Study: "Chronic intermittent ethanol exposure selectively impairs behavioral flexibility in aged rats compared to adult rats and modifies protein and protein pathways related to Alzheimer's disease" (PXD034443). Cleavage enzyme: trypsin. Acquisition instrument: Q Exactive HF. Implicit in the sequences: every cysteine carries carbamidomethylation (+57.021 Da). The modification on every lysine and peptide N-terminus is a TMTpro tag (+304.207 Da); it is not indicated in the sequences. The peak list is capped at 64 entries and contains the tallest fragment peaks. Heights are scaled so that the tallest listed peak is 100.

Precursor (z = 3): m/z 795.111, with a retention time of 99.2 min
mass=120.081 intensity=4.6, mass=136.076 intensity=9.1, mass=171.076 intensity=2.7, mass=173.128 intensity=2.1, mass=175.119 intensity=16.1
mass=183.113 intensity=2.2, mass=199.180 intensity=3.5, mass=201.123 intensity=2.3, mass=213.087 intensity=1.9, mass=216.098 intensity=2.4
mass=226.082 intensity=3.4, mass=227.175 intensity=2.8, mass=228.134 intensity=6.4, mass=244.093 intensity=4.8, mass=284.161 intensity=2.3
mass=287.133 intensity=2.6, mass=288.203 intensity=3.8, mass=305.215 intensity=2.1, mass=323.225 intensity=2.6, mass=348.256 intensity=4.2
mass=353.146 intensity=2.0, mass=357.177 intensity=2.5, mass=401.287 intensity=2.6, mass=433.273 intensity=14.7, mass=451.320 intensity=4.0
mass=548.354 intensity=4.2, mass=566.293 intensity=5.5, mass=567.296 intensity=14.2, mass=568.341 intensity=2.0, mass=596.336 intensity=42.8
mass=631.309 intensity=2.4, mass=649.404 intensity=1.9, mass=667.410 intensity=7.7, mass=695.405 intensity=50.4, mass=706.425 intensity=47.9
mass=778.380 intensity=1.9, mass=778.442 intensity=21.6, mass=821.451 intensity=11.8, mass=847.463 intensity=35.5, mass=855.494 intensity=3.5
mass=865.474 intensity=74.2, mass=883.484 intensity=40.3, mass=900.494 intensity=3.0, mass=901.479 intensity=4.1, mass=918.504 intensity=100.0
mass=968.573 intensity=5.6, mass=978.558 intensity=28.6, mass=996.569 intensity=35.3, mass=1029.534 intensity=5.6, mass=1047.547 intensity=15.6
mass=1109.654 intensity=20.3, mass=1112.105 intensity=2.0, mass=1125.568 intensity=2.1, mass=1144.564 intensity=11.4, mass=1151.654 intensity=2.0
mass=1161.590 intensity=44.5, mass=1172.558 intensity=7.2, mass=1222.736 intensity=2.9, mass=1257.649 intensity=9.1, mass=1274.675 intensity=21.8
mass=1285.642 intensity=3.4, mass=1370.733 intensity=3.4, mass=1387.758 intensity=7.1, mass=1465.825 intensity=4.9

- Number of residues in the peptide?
  18 residues in total.

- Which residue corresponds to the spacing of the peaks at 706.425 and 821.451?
  A residue mass of 115.027, that of aspartate (D), matches the observed gap of 115.026.

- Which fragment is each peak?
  [(175.119, "y1"), (288.203, "y2"), (401.287, "y3"), (548.354, "y4"), (649.404, "y5"), (706.425, "y6"), (821.451, "y7"), (918.504, "y8"), (1047.547, "y9"), (1161.590, "y10"), (1274.675, "y11"), (1387.758, "y12"), (433.273, "b1"), (596.336, "b2"), (695.405, "b3"), (883.484, "b5"), (996.569, "b6"), (1109.654, "b7"), (1222.736, "b8"), (1465.825, "b10"), (900.494, "y8-H2O"), (901.479, "y8-NH3"), (1029.534, "y9-H2O"), (1144.564, "y10-NH3"), (1257.649, "y11-NH3"), (1370.733, "y12-NH3"), (778.442, "b4-H2O"), (865.474, "b5-H2O"), (978.558, "b6-H2O"), (568.341, "a2"), (667.410, "a3"), (855.494, "a5"), (968.573, "a6"), (173.128, "int(VT-CO)"), (183.113, "int(VT-H2O)"), (199.180, "int(LL-CO)"), (201.123, "int(VT)"), (213.087, "int(PD)"), (216.098, "int(NE-CO)"), (226.082, "int(NE-H2O)"), (227.175, "int(LL)"), (228.134, "int(LN)"), (244.093, "int(NE)"), (357.177, "int(LNE)"), (631.309, "int(PDGTFL)"), (120.081, "imm F"), (136.076, "imm Y"), (305.215, "whole tag")]

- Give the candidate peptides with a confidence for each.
  QYVTSLLLNEPDGTFLLR
Confidence: high

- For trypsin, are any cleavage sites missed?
  Missed cleavages: none.

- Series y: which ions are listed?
  y1, y2, y3, y4, y5, y6, y7, y8, y9, y10, y11 and y12.

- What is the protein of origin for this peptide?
  Signal transducer and activator of transcription (Stat6, A0ABK0M257), residues 578 to 595 (other genes whose proteins hold it: 2).

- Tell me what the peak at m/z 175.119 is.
  The signal at m/z 175.119 corresponds to y1, namely the last residue (R), charge 1+.